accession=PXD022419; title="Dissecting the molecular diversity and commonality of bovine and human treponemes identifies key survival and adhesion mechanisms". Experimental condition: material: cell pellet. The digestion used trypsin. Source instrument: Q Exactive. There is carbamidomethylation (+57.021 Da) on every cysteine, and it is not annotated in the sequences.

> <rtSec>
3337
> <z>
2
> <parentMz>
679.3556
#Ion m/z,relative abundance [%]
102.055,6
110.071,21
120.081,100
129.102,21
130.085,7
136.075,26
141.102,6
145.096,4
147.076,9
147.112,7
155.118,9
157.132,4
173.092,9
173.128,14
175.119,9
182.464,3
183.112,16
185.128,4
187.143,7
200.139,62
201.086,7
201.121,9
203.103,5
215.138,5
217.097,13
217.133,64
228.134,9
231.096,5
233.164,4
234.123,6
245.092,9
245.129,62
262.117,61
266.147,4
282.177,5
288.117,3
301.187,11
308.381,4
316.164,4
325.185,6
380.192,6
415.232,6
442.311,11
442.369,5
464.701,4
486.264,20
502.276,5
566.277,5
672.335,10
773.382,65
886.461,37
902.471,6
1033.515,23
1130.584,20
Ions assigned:
* 147.112 = y(1) +K
* 301.187 = y(3) +GP
* 415.232 = y(4) +N
* 486.264 = y(5) +A
* 672.335 = y(7) +AD
* 773.382 = y(8) +T
* 886.461 = y(9) +I
* 1033.515 = y(10) +F
* 1130.584 = y(11) +P
* 228.134 = b(2) +NL
* 325.185 = b(3) +P
* 129.102 = y(1)-H2O
* 130.085 = y(1)-NH3
* 200.139 = a(2)
* 145.096 = internal-TA-CO
* 173.092 = internal-TA
* 187.143 = internal-IT-CO
* 215.138 = internal-IT
* 217.133 = internal-PF-CO
* 245.129 = internal-PF
* 288.117 = internal-TAD
* 120.081 = immonium F
Best match: NLPFITADANGPK
Posterior probability: 99%
PTMs: none
Elemental formula: C61H96N16O19
Theoretical neutral mass: 1356.7038 Da
Intensity explained: 65%
Observed mass: 1356.697 Da
Termini: one end was not made by the enzyme